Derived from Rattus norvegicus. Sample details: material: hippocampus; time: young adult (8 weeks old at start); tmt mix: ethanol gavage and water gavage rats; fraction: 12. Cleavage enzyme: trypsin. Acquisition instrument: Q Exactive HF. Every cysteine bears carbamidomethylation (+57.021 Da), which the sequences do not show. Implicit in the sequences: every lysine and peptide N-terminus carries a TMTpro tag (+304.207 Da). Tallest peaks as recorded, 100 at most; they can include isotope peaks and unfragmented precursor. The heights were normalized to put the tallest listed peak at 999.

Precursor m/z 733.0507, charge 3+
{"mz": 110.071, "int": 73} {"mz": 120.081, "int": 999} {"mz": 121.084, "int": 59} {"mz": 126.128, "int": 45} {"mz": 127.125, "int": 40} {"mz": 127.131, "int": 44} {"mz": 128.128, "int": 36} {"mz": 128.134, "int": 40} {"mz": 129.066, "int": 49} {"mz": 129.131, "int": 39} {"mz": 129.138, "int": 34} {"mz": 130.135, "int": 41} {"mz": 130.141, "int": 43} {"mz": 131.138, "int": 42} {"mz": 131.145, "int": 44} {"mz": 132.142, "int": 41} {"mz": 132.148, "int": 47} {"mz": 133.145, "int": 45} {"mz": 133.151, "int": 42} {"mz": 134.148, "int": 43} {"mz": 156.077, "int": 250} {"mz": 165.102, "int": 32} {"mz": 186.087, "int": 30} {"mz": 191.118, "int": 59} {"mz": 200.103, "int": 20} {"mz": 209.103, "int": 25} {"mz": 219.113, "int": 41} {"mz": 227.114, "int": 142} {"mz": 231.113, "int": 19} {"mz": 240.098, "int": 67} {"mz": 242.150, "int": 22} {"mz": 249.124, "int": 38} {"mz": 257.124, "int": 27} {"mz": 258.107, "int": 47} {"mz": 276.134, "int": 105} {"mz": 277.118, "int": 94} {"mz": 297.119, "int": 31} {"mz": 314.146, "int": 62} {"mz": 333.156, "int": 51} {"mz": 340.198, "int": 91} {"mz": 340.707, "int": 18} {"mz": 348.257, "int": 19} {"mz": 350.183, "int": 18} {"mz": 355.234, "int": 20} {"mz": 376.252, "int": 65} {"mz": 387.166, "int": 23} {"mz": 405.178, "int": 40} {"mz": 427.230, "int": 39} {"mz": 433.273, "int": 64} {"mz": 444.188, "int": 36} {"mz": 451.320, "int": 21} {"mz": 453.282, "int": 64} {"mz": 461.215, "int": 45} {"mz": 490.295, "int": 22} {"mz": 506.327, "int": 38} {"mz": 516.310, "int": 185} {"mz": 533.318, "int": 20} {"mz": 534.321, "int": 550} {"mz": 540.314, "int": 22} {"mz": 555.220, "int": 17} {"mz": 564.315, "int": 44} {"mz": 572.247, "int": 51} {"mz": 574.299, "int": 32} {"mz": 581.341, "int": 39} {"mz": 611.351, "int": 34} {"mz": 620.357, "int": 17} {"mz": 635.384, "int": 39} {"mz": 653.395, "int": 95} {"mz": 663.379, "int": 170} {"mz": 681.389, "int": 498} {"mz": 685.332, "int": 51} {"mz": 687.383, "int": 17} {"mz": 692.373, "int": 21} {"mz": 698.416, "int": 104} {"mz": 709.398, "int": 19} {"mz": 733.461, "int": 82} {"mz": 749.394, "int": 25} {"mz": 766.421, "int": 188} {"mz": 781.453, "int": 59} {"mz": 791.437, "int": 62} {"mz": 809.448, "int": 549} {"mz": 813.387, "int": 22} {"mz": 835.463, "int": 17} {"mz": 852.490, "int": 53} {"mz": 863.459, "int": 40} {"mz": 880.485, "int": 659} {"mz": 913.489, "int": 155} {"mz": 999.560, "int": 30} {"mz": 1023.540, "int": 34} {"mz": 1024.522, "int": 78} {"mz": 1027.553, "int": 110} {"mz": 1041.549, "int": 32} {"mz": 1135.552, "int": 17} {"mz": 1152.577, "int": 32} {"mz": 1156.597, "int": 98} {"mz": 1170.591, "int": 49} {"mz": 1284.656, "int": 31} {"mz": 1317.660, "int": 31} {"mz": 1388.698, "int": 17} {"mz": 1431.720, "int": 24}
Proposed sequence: AGTFQAFEQFGQQLLAH 99%
Modified residues: only the fixed ones | Chemical formula: C95[13C]7H150N24[15N]2O28 | Calculated mass: 2196.1288 Da | Precursor error: +0.6 ppm | Explained intensity: 90% | Cleavages seen: 16 of 16 | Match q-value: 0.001 | Residues the ladder does not order: none
Peak labels:
110.07,imm H
120.08,imm F
121.08,imm F isotope
126.13,reporter ion
127.13,reporter ion
127.13,reporter ion
128.13,reporter ion
128.13,reporter ion
129.13,reporter ion
129.14,reporter ion
130.14,reporter ion
130.14,reporter ion
131.14,reporter ion
131.15,reporter ion
132.14,reporter ion
132.15,reporter ion
133.15,reporter ion
133.15,reporter ion
134.15,reporter ion
156.08,y1
186.09,int GQ
191.12,int AF-CO
200.10,int QA
209.10,y2-H2O
219.11,int AF
227.11,y2
231.11,int TF-H2O
240.10,int EQ-H2O
242.15,int QL
249.12,int TF
257.12,int QQ
258.11,int EQ
276.13,int FQ
277.12,int FE
314.15,int GQQ
333.16,int QFG
340.20,y3
348.26,a1
355.23,int QLL
376.25,b1
387.17,int FEQ-H2O
405.18,int FEQ
427.23,int GQQL
433.27,b2
453.28,y4
461.22,int QFGQ
506.33,a3
516.31,b3-H2O
534.32,b3
564.32,y5-NH3
581.34,y5
653.40,a4
663.38,b4-H2O
681.39,b4
692.37,y6-NH3
709.40,y6
749.39,y7-NH3
766.42,y7
781.45,a5
791.44,b5-H2O
809.45,b5
852.49,a6
863.46,b6-NH3
880.49,b6
913.49,y8
999.56,a7
1024.52,y9-NH3
1027.55,b7
1041.55,y9
1152.58,y10-H2O
1156.60,b8
1170.59,y10
1284.66,b9
1317.66,y11
1388.70,y12
1431.72,b10